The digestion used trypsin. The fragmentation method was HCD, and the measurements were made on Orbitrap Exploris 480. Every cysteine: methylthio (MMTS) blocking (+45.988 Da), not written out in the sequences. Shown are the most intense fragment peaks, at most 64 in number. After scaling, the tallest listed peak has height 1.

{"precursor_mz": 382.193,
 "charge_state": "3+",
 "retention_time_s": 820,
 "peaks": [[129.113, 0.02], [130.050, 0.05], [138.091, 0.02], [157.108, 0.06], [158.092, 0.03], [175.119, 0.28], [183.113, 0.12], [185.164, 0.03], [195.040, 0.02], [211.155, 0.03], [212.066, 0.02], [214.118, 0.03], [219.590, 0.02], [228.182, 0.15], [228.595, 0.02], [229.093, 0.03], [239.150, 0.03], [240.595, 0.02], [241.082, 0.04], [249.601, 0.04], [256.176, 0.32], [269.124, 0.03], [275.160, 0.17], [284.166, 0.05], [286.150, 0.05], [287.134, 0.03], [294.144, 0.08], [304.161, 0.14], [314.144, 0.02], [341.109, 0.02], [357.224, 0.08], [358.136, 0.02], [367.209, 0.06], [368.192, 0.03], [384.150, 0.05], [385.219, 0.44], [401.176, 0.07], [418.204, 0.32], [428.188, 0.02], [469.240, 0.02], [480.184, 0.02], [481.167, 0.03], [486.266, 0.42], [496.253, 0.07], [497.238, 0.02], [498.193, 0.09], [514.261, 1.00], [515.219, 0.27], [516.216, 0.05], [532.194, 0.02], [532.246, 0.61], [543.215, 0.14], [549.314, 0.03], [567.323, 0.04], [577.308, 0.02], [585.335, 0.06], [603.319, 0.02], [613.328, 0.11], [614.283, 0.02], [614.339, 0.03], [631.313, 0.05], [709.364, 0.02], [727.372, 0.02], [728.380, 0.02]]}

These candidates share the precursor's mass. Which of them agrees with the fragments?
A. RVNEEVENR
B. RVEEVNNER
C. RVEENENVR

Option: B; peptide: RVEEVNNER. Number of matched b and y ions: 4 for A, 10 for B and 5 for C.

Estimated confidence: 0.99
What each peak is: 175.119 is y(1), 304.161 is y(2), 418.204 is y(3), 532.246 is y(4), 631.313 is y(5), 256.176 is b(2), 385.219 is b(3), 514.261 is b(4), 613.328 is b(5), 727.372 is b(6), 157.108 is y(1)-H2O, 158.092 is y(1)-NH3, 286.150 is y(2)-H2O, 287.134 is y(2)-NH3, 401.176 is y(3)-NH3, 515.219 is y(4)-NH3, 614.283 is y(5)-NH3, 239.150 is b(2)-NH3, 367.209 is b(3)-H2O, 368.192 is b(3)-NH3, 496.253 is b(4)-H2O, 497.238 is b(4)-NH3, 709.364 is b(6)-H2O, 129.113 is a(1), 228.182 is a(2), 357.224 is a(3), 486.266 is a(4), 585.335 is a(5), 214.118 is int(VN), 229.093 is int(NN), 358.136 is int(NNE)